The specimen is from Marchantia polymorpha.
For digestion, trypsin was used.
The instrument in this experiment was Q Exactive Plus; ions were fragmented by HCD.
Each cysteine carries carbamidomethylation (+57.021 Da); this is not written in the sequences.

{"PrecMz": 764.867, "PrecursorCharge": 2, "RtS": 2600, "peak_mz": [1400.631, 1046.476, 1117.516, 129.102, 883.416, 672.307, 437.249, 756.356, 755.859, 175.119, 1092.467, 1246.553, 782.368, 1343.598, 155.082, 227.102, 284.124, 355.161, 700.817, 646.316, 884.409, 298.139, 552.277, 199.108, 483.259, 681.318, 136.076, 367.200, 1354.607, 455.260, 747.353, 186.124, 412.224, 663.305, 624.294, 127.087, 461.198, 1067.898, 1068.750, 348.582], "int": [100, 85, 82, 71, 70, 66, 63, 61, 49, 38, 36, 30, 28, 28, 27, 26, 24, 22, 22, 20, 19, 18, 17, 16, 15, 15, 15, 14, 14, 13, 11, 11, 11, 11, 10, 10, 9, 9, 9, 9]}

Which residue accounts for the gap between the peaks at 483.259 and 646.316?
That is a gap of 163.057, so it matches tyrosine (Y) (residue mass 163.063).

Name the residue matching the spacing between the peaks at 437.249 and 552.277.
A residue mass of 115.027, that of aspartate (D), matches the observed gap of 115.028.

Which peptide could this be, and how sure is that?
KGPEAYTTEDYVR [0.99]

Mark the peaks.
1400.631 (y12+), 1046.476 (y8+), 1117.516 (y9+), 883.416 (y7+), 672.307 (y11++), 437.249 (y3+), 756.356 (precursor-NH3++), 755.859 (precursor-H2O++), 175.119 (y1+), 1092.467 (b10+), 1246.553 (y10+), 782.368 (y6+), 1343.598 (y11+), 155.082 (int. GP), 227.102 (int. PE), 284.124 (int. GPE), 355.161 (int. GPEA), 700.817 (y12++), 646.316 (b6+), 298.139 (int. PEA), 552.277 (y4+), 199.108 (int. PE-CO), 483.259 (b5+), 681.318 (y5+), 136.076 (imm Y), 1354.607 (b12+), 455.260 (a5+), 186.124 (b2+), 412.224 (b4+), 663.305 (y5-H2O+), 127.087 (int. GP-CO)

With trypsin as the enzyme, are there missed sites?
missed=1; after K1.

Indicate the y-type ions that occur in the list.
y1, y3, y4, y5, y6, y7, y8, y9, y10, y11 and y12.

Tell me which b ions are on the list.
b2, b4, b5, b6, b10 and b12.

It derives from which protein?
Sec-independent protein translocase protein TATB, chloroplastic (AXG93_3472s1130, A0A176WMV6), residues 216 to 228.